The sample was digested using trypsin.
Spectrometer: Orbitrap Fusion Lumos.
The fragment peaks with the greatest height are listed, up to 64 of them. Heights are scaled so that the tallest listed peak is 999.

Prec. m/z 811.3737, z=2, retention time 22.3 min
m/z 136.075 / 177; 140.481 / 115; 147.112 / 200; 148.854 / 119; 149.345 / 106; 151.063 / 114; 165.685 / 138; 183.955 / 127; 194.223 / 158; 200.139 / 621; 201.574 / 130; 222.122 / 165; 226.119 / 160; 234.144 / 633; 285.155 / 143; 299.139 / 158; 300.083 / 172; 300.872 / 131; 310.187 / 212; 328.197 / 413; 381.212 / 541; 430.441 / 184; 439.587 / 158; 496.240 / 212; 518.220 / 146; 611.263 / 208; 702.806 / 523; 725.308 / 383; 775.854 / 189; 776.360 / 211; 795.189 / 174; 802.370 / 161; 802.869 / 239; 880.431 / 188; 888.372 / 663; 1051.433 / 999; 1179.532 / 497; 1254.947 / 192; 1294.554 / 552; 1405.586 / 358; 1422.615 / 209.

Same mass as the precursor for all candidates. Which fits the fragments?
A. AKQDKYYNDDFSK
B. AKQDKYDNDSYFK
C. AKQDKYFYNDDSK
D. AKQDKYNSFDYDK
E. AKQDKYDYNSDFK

Candidate A, AKQDKYYNDDFSK. b and y ions with a match: 14 for A, 9 for B, 10 for C, 9 for D and 10 for E.

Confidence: 99%
Labelled peaks: {"147.112": "y1", "234.144": "y2", "381.212": "y3", "496.240": "y4", "611.263": "y5", "725.308": "y6", "888.372": "y7", "1051.433": "y8", "1179.532": "y9", "1294.554": "y10", "1422.615": "y11", "775.854": "y12++", "200.139": "b2", "328.197": "b3", "1405.586": "y11-NH3", "702.806": "y11-H2O++", "310.187": "b3-H2O", "802.370": "precursor-H2O++", "802.869": "precursor-NH3++", "136.075": "Y immonium", "776.360": "y12++ isotope"}